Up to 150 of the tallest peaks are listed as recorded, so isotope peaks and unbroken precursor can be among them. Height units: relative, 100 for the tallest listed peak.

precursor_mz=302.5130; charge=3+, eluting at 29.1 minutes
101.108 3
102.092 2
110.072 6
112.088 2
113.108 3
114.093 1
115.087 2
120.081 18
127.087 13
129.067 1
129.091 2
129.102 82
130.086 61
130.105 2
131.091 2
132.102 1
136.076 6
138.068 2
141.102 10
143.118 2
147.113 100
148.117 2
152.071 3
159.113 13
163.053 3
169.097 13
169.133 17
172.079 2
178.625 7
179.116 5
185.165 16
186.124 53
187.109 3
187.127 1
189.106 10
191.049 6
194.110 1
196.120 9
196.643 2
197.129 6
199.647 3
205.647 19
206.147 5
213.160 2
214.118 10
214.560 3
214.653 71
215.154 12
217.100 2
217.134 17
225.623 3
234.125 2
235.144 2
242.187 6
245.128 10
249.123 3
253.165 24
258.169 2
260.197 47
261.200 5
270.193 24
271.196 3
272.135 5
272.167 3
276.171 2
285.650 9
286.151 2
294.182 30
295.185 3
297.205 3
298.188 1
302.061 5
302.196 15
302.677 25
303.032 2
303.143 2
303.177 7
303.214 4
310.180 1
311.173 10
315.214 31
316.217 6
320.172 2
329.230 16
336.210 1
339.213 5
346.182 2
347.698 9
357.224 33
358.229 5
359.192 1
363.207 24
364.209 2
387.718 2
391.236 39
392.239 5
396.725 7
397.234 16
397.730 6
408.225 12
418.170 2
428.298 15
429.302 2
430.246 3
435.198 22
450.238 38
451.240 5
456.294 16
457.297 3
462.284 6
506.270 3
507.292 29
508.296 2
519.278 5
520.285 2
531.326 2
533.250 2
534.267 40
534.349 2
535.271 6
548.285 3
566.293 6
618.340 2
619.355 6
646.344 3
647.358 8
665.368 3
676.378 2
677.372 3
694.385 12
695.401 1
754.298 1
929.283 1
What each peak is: 101.11: imm(K); 112.09: imm(R-NH3); 127.09: b2-NH3++; 129.10: y1-H2O; 130.09: y1-NH3; 130.11: y1-H2O isotope; 131.09: y1-NH3 isotope; 147.11: y1; 148.12: y1 isotope; 179.12: b3++; 225.62: y4++; 242.19: y2-H2O; 253.17: b2-NH3; 260.20: y2; 261.20: y2 isotope; 270.19: b2; 271.20: b2 isotope; 272.17: b5++; 329.23: a3; 339.21: b3-H2O; 346.18: y3-NH3; 357.22: b3; 358.23: b3 isotope; 363.21: y3; 364.21: y3 isotope; 387.72: y7-H2O++; 396.73: y7++; 428.30: a4; 429.30: a4 isotope; 450.24: y4; 451.24: y4 isotope; 456.29: b4; 457.30: b4 isotope
Peptide: LRSVSCLK
Match probability: 99%
Chemical formula: C38H72N12O11S; Calculated monoisotopic mass: 904.5164 Da; Precursor mass error: +0.8 ppm; Bond coverage: 7 of 7; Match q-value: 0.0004; Protein: Saccharopine dehydrogenase-like oxidoreductase (Sccpdh, Q8R127); Protein's organism: Mus musculus; Neutral mass: 904.517 Da; Residues the ladder does not order: none

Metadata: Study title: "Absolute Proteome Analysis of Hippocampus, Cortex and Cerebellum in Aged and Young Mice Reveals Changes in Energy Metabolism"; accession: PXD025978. The sample analysed here came from Mus musculus. Conditions of this sample: strain: C57BL/10J; extract: SDS lysate, MED FASP LysC and trypsin digest. The digesting enzyme was trypsin. Acquisition details: instrument Q Exactive HF, fragmentation HCD.